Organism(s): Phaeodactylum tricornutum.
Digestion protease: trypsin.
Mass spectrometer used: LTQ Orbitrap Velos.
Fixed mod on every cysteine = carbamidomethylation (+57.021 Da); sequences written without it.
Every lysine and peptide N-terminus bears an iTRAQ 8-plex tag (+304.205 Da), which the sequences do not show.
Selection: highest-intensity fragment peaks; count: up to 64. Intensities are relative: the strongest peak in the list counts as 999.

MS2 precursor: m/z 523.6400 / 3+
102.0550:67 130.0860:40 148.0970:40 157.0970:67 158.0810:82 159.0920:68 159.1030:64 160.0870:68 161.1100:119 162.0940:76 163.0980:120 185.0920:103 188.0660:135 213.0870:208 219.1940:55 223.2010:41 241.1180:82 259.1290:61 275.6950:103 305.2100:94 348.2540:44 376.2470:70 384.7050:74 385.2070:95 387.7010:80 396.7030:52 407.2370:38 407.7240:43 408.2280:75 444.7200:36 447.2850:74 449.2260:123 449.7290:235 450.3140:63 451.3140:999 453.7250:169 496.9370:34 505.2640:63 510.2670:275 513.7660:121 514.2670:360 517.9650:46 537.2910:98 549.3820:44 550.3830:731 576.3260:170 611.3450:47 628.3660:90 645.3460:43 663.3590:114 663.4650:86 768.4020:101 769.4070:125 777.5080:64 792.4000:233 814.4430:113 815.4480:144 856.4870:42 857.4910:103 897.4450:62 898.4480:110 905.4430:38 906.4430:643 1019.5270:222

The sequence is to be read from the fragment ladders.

Precursor m/z 523.6400 at 3+ works out to 1567.898 Da neutral mass.

y series, read from the C-terminus, beginning at water plus a proton (19.018):
y1 451.3140: +432.2962 = K(+304.21)
y2 550.3830: +99.0690 = V
y3 663.4650: +113.0820 = L/I
y4 777.5080: +114.0430 = N
Final y -> MH+: 791.40 = a gap (residues unknown)

Here is the b series, read from the N-terminus and starting from a proton (1.007):
b1 376.2470: +375.2397 = A with the terminal +304.21
b2 447.2850: +71.0380 = A
b3 576.3260: +129.0410 = E
b4 663.3590: +87.0330 = S
b5 792.4000: +129.0410 = E
b6 906.4430: +114.0430 = N
b7 1019.5270: +113.0840 = L/I
Step from the last b ion to MH+ less water: 531.37 = a gap that could be K(+304.21) + V

The matching sequence is AAESENLVK, which has a calculated mass of 1567.903 Da. The ladders do not distinguish L from I.

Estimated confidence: 99%
Peaks accounted for: 451.3140 (y1) | 550.3830 (y2) | 275.6950 (y2²⁺) | 663.4650 (y3) | 777.5080 (y4) | 376.2470 (b1) | 447.2850 (b2) | 576.3260 (b3) | 663.3590 (b4) | 792.4000 (b5) | 906.4430 (b6) | 1019.5270 (b7) | 645.3460 (b4-H2O) | 348.2540 (a1) | 517.9650 (precursor-NH3³⁺) | 102.0550 (E immonium) | 305.2100 (tag ion)